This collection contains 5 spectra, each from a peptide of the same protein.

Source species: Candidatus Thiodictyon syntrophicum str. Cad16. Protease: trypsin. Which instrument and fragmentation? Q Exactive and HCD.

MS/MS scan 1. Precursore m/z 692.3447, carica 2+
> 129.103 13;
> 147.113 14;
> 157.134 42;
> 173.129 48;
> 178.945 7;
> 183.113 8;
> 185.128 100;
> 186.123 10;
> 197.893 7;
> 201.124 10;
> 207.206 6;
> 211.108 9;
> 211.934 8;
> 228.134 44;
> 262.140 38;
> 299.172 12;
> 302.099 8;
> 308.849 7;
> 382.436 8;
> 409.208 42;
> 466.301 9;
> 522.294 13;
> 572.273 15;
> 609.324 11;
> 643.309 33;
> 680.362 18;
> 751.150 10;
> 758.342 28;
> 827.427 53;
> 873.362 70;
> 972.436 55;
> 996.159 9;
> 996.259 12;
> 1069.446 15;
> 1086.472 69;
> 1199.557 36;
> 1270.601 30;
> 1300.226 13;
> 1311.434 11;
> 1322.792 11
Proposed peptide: IALNVDDAYFDK [99%]
Ions assigned: 185.128 (b2); 873.362 (y7); 1086.472 (y9); 972.436 (y8); 228.134 (internal LN); 157.134 (a2); 409.208 (y3); 262.140 (y2); 1199.557 (y10); 643.309 (y5); 1270.601 (y11); 758.342 (y6); 572.273 (y4); 1069.446 (y9-NH3); 147.113 (y1); 129.103 (y1-H2O); 299.172 (internal ALN); 609.324 (b6-NH3); 302.099 (internal DDA)

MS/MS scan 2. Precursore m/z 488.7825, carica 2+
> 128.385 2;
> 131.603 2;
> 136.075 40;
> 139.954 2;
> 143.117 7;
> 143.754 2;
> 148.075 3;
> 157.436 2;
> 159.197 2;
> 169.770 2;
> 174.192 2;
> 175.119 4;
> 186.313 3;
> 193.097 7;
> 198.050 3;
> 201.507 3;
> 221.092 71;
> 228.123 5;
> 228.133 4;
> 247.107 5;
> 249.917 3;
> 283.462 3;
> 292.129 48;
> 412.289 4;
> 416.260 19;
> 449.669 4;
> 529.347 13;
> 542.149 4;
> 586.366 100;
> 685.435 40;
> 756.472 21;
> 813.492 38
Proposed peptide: YGAVGIGLAR [99%]
Ions assigned: 586.366 (y6); 221.092 (b2); 292.129 (b3); 136.075 (imm. Y); 685.435 (y7); 813.492 (y9); 756.472 (y8); 416.260 (y4); 529.347 (y5); 193.097 (a2); 228.133 (internal GAV); 175.119 (y1)

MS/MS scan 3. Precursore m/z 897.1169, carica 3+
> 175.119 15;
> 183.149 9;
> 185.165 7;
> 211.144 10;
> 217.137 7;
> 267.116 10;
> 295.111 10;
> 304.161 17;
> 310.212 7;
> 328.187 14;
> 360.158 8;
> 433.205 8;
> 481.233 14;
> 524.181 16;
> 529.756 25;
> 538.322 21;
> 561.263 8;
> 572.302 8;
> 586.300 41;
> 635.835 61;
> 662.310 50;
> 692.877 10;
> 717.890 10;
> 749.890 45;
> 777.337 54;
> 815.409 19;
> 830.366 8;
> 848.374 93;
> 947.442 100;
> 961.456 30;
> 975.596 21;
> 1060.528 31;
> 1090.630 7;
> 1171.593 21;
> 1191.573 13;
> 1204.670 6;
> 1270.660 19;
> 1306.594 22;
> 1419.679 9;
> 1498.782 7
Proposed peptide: M(+15.99)FNDPARLPIVIDMIVADTQEER [99%]
Ions assigned: 947.442 (y8); 848.374 (b7); 635.835 (b11++); 777.337 (y6); 662.310 (y5); 749.890 (b13++); 586.300 (b10++); 1060.528 (y9); 961.456 (b8); 529.756 (b9++); 1306.594 (y11); 538.322 (internal PIVID); 1171.593 (b10); 815.409 (b14++); 1270.660 (b11); 304.161 (y2); 524.181 (b4); 175.119 (y1); 481.233 (b8++); 328.187 (internal VID); 1191.573 (y10); 211.144 (internal LP); 267.116 (a2); 295.111 (b2); 1419.679 (y12); 183.149 (internal LP-CO); 830.366 (b7-H2O); 561.263 (y4); 433.205 (y3); 360.158 (internal IDM); 310.212 (internal PIV); 1498.782 (b13)

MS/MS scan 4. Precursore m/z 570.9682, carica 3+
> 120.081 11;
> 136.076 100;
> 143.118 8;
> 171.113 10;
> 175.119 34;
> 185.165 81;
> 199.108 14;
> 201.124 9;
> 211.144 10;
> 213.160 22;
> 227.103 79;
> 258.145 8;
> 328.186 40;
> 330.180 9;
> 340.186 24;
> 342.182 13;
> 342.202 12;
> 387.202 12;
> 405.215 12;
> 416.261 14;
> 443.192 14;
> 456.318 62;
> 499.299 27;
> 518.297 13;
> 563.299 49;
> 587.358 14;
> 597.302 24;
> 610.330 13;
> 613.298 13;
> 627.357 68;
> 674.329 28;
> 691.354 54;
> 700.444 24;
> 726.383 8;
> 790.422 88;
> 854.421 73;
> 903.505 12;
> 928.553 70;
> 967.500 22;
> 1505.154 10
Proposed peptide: LGISFPEIYQM(+15.99)QIR [99%]
Ions assigned: 136.076 (imm. Y); 790.422 (y6-CH4SO); 854.421 (y6); 627.357 (y5-CH4SO); 691.354 (y5); 563.299 (y4); 175.119 (y1); 674.329 (y5-NH3); 499.299 (y4-CH4SO); 340.186 (internal PEI); 597.302 (y9++); 967.500 (y7); 416.261 (y3); 518.297 (b5); 903.505 (y7-CH4SO); 405.215 (internal IYQ); 120.081 (imm. F); 171.113 (b2); 143.118 (a2); 258.145 (internal GIS); 726.383 (b7-H2O)
Probably mixed in: VIDLIMPIVK (2+, m/z 570.86): 213.160 (b2); 328.186 (b3); 456.318 (y4); 587.358 (y5); 700.444 (y6); 928.553 (y8)

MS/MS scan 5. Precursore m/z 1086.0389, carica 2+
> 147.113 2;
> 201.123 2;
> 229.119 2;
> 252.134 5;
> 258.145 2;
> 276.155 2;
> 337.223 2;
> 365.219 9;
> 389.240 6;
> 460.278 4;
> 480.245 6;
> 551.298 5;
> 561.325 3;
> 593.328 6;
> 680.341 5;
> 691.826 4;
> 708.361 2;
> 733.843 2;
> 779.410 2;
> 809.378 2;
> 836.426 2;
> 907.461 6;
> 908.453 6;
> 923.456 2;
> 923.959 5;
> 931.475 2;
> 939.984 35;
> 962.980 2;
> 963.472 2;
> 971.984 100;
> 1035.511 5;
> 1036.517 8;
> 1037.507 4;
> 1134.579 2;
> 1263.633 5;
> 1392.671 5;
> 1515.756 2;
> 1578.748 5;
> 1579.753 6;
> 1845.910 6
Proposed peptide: DLPPGLWEEVQAQM(+15.99)TALEK [99%]
Ions assigned: 971.984 (y17++); 939.984 (y17-CH4SO++); 365.219 (internal LPPG); 389.240 (y3); 1579.753 (y13 isotope); 593.328 (b6); 480.245 (b5); 907.461 (y8); 1845.910 (y16); 908.453 (b8); 1392.671 (y12); 252.134 (internal PPG); 1578.748 (y13); 680.341 (internal PPGLWE); 1263.633 (y11); 1035.511 (y9); 551.298 (internal PPGLW); 460.278 (y4); 561.325 (y5); 1134.579 (y10); 963.472 (y17-NH3++); 201.123 (a2); 147.113 (y1); 258.145 (y2-H2O); 229.119 (b2); 779.410 (b7); 276.155 (y2); 836.426 (y7); 923.456 (y16++); 708.361 (y6); 962.980 (y17-H2O++)

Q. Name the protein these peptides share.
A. Pyruvate, phosphate dikinase (THSYN_04510, A0A2K8U4G1).

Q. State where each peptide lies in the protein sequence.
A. DLPPGLWEEVQAQMTALEK (61-79), IALNVDDAYFDK (148-159), YGAVGIGLAR (557-566), MFNDPARLPIVIDMIVADTQEER (570-592), LGISFPEIYQMQIR (718-731).

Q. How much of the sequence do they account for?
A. Coverage: 78 of 925 residues, 8%.